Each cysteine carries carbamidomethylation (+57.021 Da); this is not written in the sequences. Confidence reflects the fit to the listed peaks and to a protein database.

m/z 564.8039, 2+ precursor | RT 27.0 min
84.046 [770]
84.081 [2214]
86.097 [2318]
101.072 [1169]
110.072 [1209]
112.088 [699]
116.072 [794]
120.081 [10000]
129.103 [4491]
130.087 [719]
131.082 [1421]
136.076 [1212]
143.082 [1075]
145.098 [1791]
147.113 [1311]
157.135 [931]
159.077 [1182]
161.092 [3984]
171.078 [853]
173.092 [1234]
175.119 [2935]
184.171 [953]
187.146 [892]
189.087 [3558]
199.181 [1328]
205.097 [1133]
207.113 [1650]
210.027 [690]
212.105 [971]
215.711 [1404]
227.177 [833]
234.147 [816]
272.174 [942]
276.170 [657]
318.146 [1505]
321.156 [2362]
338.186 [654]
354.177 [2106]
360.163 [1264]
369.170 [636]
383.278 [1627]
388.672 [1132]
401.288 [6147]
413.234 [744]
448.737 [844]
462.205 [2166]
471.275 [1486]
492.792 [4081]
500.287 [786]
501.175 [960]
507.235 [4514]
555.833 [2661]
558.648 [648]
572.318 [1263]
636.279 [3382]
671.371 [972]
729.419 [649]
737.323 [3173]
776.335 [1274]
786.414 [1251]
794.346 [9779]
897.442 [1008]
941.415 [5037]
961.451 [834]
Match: ITQDVTPAQR
P(correct): 90%
Mods: none; Molecular formula: C47H81N15O17; Calculated monoisotopic mass: 1127.5935 Da; Precursor error: -0.2 ppm; Bond coverage: 4 of 9; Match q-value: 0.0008; Source protein: Uncharacterized protein (Esi_0074_0057, D8LSK3); Protein's organism: Ectocarpus siliculosus; Precursor neutral mass: 1127.593 Da; Residues the ladder does not order: I1-Q3, D4-V5, P7-Q9
Labelled peaks: 84.046 -> imm Q-NH3 | 86.097 -> imm L/I | 101.072 -> imm Q | 112.088 -> imm R-NH3 | 175.119 -> y1 | 187.146 -> a2 | 448.737 -> y8-H2O 2+ | 471.275 -> y4 | 572.318 -> y5 | 786.414 -> y7 | 897.442 -> y8-NH3

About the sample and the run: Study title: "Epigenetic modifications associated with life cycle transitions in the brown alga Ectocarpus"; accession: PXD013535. Species: Ectocarpus siliculosus. Conditions of this sample: strain: Ec32; material: histones from isolated nuclei; extract: acid-extracted histones, SDS-PAGE gel band, protease digest. Enzyme used for proteolysis: trypsin. For these measurements the instrument was Q Exactive HF-X and fragmentation was done by HCD.